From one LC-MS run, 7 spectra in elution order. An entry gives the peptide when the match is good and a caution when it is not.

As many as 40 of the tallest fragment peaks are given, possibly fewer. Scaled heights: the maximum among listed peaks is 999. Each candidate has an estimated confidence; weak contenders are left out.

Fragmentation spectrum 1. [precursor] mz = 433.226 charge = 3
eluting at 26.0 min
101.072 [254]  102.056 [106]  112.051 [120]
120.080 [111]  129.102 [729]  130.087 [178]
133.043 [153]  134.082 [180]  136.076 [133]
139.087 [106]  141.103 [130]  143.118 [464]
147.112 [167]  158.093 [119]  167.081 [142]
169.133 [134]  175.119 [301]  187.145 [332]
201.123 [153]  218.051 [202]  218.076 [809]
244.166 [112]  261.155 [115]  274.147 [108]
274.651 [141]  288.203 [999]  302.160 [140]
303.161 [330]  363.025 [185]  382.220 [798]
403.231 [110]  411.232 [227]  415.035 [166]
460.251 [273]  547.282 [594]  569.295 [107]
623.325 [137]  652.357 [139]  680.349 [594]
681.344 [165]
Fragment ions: [(288.203, "y2+"), (382.220, "b3+"), (547.282, "y5+"), (680.349, "b7+"), (303.161, "b6-H2O++"), (175.119, "y1+"), (460.251, "y4+"), (274.651, "b5-H2O++"), (652.357, "a7+"), (623.325, "b6+"), (158.093, "y1-NH3+"), (403.231, "y3+"), (274.147, "y5++")]
Proposed peptide: [+57.0215]-RPAPSGGASGDLR (likely)
Observed mass: 1296.656 Da

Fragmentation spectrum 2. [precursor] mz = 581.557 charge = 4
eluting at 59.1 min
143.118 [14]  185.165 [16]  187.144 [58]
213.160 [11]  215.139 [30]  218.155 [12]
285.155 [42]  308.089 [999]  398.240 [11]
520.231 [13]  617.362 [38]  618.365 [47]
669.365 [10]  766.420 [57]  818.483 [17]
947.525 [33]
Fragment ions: [(185.165, "a2+"), (213.160, "b2+"), (669.365, "y5+")]
Proposed peptide: VLAGQTLDINM[+15.9949]AGEPKPD[+57.0215]RPK (unlikely)
Observed mass: 2322.199 Da

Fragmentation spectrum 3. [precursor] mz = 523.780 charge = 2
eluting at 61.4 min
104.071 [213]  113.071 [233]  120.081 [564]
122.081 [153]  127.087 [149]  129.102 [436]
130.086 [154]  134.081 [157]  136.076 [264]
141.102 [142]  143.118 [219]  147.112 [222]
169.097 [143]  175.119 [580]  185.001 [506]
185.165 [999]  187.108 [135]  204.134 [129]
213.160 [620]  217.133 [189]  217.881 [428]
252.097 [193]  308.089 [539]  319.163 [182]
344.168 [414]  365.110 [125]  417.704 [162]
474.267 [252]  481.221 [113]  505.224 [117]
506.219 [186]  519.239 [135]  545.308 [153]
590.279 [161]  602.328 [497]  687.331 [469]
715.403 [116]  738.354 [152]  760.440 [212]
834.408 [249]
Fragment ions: [(185.165, "a2+"), (213.160, "b2+"), (120.081, "imm F"), (687.331, "y6+"), (129.102, "y1-H2O+"), (344.168, "y6++"), (834.408, "y7+"), (147.112, "y1+"), (319.163, "y2+"), (417.704, "y7++"), (590.279, "y5+"), (130.086, "y1-NH3+"), (519.239, "y4+")]
Proposed peptide: VIFPAAED[+57.0215]K (likely)
Observed mass: 1045.545 Da

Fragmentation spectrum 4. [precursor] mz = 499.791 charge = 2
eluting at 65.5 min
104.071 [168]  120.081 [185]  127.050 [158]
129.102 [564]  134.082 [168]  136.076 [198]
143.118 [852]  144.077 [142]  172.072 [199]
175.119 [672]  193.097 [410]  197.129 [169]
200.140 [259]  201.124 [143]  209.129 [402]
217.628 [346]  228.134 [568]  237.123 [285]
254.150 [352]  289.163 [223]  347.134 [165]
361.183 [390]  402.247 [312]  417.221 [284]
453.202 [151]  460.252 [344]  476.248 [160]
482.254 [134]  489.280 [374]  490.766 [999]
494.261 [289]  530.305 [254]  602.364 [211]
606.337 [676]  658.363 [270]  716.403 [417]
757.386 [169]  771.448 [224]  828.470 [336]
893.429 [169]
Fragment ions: [(143.118, "a1+"), (175.119, "y1+"), (228.134, "b2+"), (828.470, "y8+"), (417.221, "y4+"), (658.363, "y6+"), (200.140, "a2+"), (530.305, "y5+"), (771.448, "y7+")]
Proposed peptide: [+57.0215]-LGLQLGQGR (likely)
Observed mass: 997.567 Da

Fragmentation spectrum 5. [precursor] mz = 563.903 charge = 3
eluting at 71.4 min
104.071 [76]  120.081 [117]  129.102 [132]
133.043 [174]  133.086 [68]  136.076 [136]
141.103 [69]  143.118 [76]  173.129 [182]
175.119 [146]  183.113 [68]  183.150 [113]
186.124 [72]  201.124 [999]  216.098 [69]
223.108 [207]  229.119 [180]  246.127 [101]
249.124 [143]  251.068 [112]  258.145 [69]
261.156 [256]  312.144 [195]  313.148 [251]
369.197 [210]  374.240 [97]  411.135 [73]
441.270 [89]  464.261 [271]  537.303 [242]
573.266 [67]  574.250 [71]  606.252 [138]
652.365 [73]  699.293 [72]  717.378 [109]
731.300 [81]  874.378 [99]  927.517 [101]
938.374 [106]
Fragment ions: [(201.124, "a2+"), (369.197, "y2+"), (229.119, "b2+"), (133.043, "imm C(cam)"), (175.119, "y1+"), (606.252, "y9++"), (136.076, "imm Y"), (938.374, "y7+"), (874.378, "y7-CH4SO+"), (731.300, "y11++"), (411.135, "int SYC[+57.0215]"), (574.250, "y9-CH4SO++"), (258.145, "int LSG")]
Proposed peptide: DLSYC[+57.0215]LSGM[+15.9949]YDH[+57.0215]R (possible)
Observed mass: 1688.687 Da

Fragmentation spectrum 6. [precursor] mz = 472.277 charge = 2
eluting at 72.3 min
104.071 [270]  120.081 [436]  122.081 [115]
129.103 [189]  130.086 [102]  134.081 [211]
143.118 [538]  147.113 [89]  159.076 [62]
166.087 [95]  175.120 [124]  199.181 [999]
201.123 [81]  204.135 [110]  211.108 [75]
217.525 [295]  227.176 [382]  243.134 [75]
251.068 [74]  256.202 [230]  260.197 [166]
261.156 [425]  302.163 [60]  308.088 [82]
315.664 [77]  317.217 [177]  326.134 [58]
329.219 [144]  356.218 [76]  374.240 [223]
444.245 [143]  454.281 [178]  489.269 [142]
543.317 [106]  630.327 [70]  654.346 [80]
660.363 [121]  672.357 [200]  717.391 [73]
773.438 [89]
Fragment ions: [(199.181, "a2+"), (261.156, "y2+"), (227.176, "b2+"), (374.240, "y3+"), (129.103, "y1-H2O+"), (489.269, "y4+"), (130.086, "y1-NH3+"), (147.113, "y1+")]
Proposed peptide: LLVEDINK (probable)
PTMs: none
Calculated monoisotopic mass: 942.5386 Da
Observed mass: 942.539 Da

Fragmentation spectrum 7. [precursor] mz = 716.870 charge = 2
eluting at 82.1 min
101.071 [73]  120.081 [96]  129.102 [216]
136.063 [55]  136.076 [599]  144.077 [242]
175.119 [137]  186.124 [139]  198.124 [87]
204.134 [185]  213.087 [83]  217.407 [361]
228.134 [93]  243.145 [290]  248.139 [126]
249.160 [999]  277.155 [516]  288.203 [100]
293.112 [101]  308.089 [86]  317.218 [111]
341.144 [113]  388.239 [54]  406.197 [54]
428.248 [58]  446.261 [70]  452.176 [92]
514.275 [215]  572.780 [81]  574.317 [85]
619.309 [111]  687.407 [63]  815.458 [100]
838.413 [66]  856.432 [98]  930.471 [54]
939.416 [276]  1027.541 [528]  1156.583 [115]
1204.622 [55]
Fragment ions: -
Proposed peptide: unidentified
Observed mass: 1431.725 Da

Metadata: The sample was taken from Homo sapiens. Recorded for this sample: material: CD4+ T helper cells (TH0 culture); treatment: UV crosslinking; extract: oligo-dT RNA interactome capture eluate, RNase treated. Digestion was done with trypsin. Instrument: Q Exactive HF, HCD.